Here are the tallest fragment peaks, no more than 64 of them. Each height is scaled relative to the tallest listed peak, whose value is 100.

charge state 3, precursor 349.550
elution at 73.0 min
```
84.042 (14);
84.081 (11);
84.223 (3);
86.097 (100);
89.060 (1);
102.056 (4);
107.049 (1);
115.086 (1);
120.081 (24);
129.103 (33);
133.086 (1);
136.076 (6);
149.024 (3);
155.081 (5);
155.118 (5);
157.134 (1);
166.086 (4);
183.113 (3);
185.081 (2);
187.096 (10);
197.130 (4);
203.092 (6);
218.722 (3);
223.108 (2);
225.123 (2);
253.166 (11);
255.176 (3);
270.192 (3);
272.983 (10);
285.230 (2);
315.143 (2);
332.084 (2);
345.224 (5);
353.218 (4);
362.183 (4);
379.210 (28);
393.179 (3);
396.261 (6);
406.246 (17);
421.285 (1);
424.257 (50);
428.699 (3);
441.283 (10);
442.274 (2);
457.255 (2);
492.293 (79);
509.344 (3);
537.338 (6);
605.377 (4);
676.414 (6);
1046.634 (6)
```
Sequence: ELKAILRGF
Assignment confidence: 0.99
PTMs: none; Matched intensity: 66%; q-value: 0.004; Protein's organism: Homo sapiens; Measured neutral mass: 1045.628 Da
Annotation:
```
84.042 (14) "?";
84.081 (11) "immonium K-NH3";
84.223 (3) "?";
86.097 (100) "immonium L/I";
89.060 (1) "?";
102.056 (4) "a1";
107.049 (1) "?";
115.086 (1) "?";
120.081 (24) "immonium F";
129.103 (33) "?";
133.086 (1) "?";
136.076 (6) "?";
149.024 (3) "?";
155.081 (5) "?";
155.118 (5) "?";
157.134 (1) "?";
166.086 (4) "y1";
183.113 (3) "?";
185.081 (2) "?";
187.096 (10) "?";
197.130 (4) "?";
203.092 (6) "?";
218.722 (3) "?";
223.108 (2) "y2";
225.123 (2) "b2-H2O";
253.166 (11) "?";
255.176 (3) "?";
270.192 (3) "internal LR";
272.983 (10) "?";
285.230 (2) "?";
315.143 (2) "?";
332.084 (2) "?";
345.224 (5) "?";
353.218 (4) "b3-H2O";
362.183 (4) "y3-NH3";
379.210 (28) "y3";
393.179 (3) "?";
396.261 (6) "?";
406.246 (17) "?";
421.285 (1) "?";
424.257 (50) "b4-H2O";
428.699 (3) "?";
441.283 (10) "b8²⁺";
442.274 (2) "?";
457.255 (2) "?";
492.293 (79) "y4";
509.344 (3) "?";
537.338 (6) "b5-H2O";
605.377 (4) "y5";
676.414 (6) "y6";
1046.634 (6) "p"
```

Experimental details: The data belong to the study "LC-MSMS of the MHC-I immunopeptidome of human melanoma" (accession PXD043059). Material from Homo sapiens was analysed. Experimental condition: extract: MHC class I immunoprecipitated peptides. Data were acquired on peptides that had not been treated with a protease. The instrument was orbitrap.